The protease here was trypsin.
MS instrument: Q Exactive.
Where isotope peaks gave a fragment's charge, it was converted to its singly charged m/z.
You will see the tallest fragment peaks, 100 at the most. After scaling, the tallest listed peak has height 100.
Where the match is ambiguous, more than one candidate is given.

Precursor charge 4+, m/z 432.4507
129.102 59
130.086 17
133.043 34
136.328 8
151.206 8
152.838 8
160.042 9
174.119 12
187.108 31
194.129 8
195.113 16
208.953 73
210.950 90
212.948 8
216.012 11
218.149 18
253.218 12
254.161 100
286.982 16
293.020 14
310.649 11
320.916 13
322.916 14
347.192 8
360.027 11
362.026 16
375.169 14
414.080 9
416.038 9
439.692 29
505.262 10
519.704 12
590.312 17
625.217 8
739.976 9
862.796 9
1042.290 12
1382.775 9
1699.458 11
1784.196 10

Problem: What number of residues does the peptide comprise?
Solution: Its length is 14 residues.

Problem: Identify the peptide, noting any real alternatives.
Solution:
* RPHNDEEC(+57.02)VDKEAK (99%)

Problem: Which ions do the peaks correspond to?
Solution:
b2	254.161
y1-H2O	129.102
imm(C(cam))	133.043
b3-H2O^2	187.108
b7^2	439.692
y2	218.149
y5	590.312
y1-NH3	130.086
b6^2	375.169
b8^2	519.704
b5^2	310.649
b4	505.262
y3	347.192

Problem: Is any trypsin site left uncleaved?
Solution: Yes, 1; the enzyme did not cut after K11.

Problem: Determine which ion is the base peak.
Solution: m/z 254.161 = b2; the first 2 residues (RP), charge 1+.